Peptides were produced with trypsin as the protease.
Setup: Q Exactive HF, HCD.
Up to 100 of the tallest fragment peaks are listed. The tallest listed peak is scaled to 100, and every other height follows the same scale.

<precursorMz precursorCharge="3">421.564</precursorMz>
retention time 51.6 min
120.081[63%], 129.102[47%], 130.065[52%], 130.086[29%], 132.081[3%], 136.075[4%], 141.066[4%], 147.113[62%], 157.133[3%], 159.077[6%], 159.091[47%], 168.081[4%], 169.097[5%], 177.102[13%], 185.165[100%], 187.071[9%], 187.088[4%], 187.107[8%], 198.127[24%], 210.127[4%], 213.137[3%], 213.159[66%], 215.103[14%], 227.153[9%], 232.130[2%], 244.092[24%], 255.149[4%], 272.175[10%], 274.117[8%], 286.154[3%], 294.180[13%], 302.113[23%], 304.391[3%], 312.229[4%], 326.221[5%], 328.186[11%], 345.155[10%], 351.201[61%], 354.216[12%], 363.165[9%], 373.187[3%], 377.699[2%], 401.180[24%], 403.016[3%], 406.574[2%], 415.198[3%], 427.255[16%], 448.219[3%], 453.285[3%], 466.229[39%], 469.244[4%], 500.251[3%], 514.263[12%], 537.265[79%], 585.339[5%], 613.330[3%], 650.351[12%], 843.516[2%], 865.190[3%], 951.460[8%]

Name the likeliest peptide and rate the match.
VIVDWLADGFK 99%

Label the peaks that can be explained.
147.113: y1
294.180: y2
351.201: y3
466.229: y4
537.265: y5
650.351: y6
951.460: y8
213.159: b2
312.229: b3
427.255: b4
613.330: b5
129.102: y1-H2O
130.086: y1-NH3
448.219: y4-H2O
185.165: a2
585.339: a5
159.077: AD-CO internal
187.071: AD internal
187.107: VD-CO internal
215.103: VD internal
244.092: ADG internal
274.117: DW-CO internal
302.113: DW internal
328.186: IVD internal
401.180: VDW internal
415.198: DWL internal
514.263: IVDW internal
120.081: Imm-F
159.091: Imm-W

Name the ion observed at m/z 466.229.
Identity of m/z 466.229: y4 - the last 4 residues (DGFK), charge 1+.